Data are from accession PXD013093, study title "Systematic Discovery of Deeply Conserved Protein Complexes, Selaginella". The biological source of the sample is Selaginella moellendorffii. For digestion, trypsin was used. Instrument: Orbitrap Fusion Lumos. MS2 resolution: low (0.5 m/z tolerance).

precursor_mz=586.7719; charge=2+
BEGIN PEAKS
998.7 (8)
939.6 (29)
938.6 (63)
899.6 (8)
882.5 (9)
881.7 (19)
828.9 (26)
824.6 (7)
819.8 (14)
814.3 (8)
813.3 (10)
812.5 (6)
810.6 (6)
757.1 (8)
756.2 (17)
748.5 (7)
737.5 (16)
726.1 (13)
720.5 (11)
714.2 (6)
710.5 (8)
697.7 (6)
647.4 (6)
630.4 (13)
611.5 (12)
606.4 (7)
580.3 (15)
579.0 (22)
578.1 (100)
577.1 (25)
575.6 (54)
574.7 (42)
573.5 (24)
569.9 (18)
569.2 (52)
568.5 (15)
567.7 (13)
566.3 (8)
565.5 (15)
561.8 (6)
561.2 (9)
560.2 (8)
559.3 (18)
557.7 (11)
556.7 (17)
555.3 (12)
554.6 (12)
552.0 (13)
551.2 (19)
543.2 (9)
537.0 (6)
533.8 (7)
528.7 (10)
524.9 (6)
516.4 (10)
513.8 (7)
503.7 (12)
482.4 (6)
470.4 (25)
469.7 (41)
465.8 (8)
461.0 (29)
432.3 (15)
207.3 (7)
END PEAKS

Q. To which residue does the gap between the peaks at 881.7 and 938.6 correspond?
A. The step is 56.9; glycine (G) has residue mass 57.0 and matches it.

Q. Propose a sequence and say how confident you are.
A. AYGGSM(+15.99)SASAVR, 0.99

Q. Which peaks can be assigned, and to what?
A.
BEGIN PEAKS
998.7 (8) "b11"
939.6 (29) "y10 13C"
938.6 (63) "y10"
899.6 (8) "b10"
882.5 (9) "y9 13C"
881.7 (19) "y9"
828.9 (26) "unknown"
824.6 (7) "y8"
819.8 (14) "unknown"
814.3 (8) "unknown"
813.3 (10) "unknown"
812.5 (6) "unknown"
810.6 (6) "b9-18"
757.1 (8) "unknown"
756.2 (17) "unknown"
748.5 (7) "unknown"
737.5 (16) "y7"
726.1 (13) "unknown"
720.5 (11) "y7-17"
714.2 (6) "unknown"
710.5 (8) "unknown"
697.7 (6) "unknown"
647.4 (6) "unknown"
630.4 (13) "unknown"
611.5 (12) "unknown"
606.4 (7) "unknown"
580.3 (15) "unknown"
579.0 (22) "unknown"
578.1 (100) "precursor-18(2+)"
577.1 (25) "unknown"
575.6 (54) "unknown"
574.7 (42) "unknown"
573.5 (24) "unknown"
569.9 (18) "unknown"
569.2 (52) "unknown"
568.5 (15) "unknown"
567.7 (13) "unknown"
566.3 (8) "unknown"
565.5 (15) "b6-18"
561.8 (6) "unknown"
561.2 (9) "unknown"
560.2 (8) "unknown"
559.3 (18) "unknown"
557.7 (11) "unknown"
556.7 (17) "unknown"
555.3 (12) "unknown"
554.6 (12) "unknown"
552.0 (13) "unknown"
551.2 (19) "unknown"
543.2 (9) "unknown"
537.0 (6) "unknown"
533.8 (7) "unknown"
528.7 (10) "unknown"
524.9 (6) "unknown"
516.4 (10) "unknown"
513.8 (7) "unknown"
503.7 (12) "y5"
482.4 (6) "unknown"
470.4 (25) "unknown"
469.7 (41) "y10(2+)"
465.8 (8) "unknown"
461.0 (29) "unknown"
432.3 (15) "y4"
207.3 (7) "a2"
END PEAKS